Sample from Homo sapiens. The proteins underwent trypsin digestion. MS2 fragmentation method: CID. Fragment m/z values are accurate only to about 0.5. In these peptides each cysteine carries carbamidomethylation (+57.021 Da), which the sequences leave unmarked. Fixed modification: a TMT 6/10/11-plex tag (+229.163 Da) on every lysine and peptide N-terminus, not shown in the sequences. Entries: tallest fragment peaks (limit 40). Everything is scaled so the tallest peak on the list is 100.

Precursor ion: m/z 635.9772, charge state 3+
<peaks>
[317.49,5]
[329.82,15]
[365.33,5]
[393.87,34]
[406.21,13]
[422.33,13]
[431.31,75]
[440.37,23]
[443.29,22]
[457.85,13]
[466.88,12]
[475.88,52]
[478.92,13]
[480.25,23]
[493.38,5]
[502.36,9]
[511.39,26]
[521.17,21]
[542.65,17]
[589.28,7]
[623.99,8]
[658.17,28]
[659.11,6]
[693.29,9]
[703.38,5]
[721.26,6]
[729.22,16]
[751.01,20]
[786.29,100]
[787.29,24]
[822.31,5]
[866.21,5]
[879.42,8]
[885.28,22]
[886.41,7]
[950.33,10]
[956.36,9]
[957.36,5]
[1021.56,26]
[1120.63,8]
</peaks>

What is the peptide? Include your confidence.
SYPGSTGAAVGAHDACR (firm, 99%)

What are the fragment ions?
329.82	y5++
365.33	y6++
393.87	y7++
406.21	y3+
440.37	b7++
443.29	y8++
466.88	b8-H2O++
475.88	b8++
478.92	y9++
480.25	b2+
502.36	b9-H2O++
511.39	b9++
521.17	y4+
542.65	y11++
589.28	b11++
658.17	y5+
659.11	y5+ isotope
693.29	b13++ or a5+
703.38	b5-H2O+
721.26	b5+
729.22	y6+
751.01	b14++
786.29	y7+
787.29	y7+ isotope
822.31	b6+
866.21	b16++
879.42	b7+
885.28	y8+
886.41	y8+ isotope
950.33	b8+
956.36	y9+
957.36	y9+ isotope
1021.56	b9+
1120.63	b10+

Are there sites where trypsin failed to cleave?
Count: 0.

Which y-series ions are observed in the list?
y3, y4, y5, y6, y7, y8, y9 and y11.